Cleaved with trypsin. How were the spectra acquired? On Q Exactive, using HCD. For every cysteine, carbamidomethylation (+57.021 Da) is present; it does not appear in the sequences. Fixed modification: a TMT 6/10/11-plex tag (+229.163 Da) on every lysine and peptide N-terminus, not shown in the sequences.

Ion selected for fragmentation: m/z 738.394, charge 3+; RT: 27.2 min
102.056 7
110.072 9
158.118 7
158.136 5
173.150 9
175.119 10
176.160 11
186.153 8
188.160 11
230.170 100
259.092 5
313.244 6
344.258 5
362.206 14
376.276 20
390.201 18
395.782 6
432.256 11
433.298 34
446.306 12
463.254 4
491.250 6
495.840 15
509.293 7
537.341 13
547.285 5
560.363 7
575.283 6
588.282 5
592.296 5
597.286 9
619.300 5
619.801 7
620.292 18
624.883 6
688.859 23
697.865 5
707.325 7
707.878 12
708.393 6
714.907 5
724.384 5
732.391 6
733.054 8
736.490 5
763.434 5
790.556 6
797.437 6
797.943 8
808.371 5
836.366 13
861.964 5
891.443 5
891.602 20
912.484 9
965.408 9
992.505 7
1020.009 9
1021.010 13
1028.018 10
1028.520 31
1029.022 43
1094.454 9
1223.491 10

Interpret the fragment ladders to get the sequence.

Neutral precursor mass: 2212.160 Da, from m/z 738.394 at charge 3+.

Reading from the C-terminal end, the y series starts at water plus a proton (19.018):
y1 376.276: +357.258 = K(+229.16)
y2 433.298: +57.022 = G
y3 790.556: +357.258 = K(+229.16)
y4 891.602: +101.046 = T
The last y ion falls 1321.57 short of MH+, which corresponds to an unassigned stretch

b series | from N-terminus | start H+ (1.007):
b1 390.201: +389.194 = C(+57.02) with the terminal +229.16
b2 491.250: +101.049 = T
b3 620.292: +129.042 = E
b4 707.325: +87.033 = S
b5 836.366: +129.041 = E
b6 965.408: +129.042 = E
b7 1094.454: +129.046 = E
b8 1223.491: +129.037 = E

Across the two ladders, b 1223.491 to the complement of y 891.602: 99.08 = V

Record: peptide CTESEEEEVTKGK, matched; mass 2212.150 Da, calculated.

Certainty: very strong, 99%
Fragment annotation: immonium E (102.056) | whole tag (230.170) | a1 (362.206) | y1 (376.276) | b1 (390.201) | y3++ (395.782) | y2 (433.298) | y4++ (446.306) | a2 (463.254) | b2 (491.250) | y5++ (495.840) | y6++ (560.363) | a3 (592.296) | b3 (620.292) | y7++ (624.883) | b4 (707.325) | precursor-H2O+++ (732.391) | y3 (790.556) | y10++ (797.437) | y10++ M+1 (797.943) | a5 (808.371) | b5 (836.366) | y11++ (861.964) | y4 (891.602) | y12++ (912.484) | b6 (965.408) | b7 (1094.454) | b8 (1223.491)